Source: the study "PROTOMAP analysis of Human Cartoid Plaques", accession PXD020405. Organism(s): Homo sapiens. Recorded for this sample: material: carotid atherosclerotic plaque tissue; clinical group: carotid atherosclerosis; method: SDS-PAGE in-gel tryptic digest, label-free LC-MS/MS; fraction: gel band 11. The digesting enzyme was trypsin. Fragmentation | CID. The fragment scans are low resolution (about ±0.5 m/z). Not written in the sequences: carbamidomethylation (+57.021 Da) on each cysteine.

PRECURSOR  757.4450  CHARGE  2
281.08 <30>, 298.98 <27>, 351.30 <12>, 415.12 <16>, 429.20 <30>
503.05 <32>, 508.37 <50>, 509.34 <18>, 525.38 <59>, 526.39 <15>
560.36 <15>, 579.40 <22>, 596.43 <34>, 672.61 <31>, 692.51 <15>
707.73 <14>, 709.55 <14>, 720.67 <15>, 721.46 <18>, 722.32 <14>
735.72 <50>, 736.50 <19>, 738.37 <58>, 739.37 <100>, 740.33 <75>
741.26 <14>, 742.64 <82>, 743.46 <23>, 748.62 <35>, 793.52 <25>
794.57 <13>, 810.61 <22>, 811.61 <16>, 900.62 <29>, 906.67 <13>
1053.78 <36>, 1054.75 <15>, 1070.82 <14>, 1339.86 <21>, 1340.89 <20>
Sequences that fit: {"VASSVFITLAPPRR": 0.99}
Mods: none
Monoisotopic mass: 1512.8776 Da
Precursor mass error: -1.5 ppm
Matched intensity: 39%
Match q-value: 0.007
Observed mass: 1512.875 Da
Order not fixed by the main ion series: V1-A2, S3-V5, F6-I7, P11-R13
Peak assignments:
y4-NH3	508.37
y4-NH3 iso1	509.34
y4	525.38
y4 iso1	526.39
y5-NH3	579.40
y5	596.43
y12++	672.61
y6-NH3	692.51
y6	709.55
precursor-H2O++	748.62
y7-NH3	793.52
y7-NH3 iso1	794.57
y7	810.61
b9-H2O	900.62
y8-NH3	906.67
y9	1070.82
b13	1339.86
b13 iso1	1340.89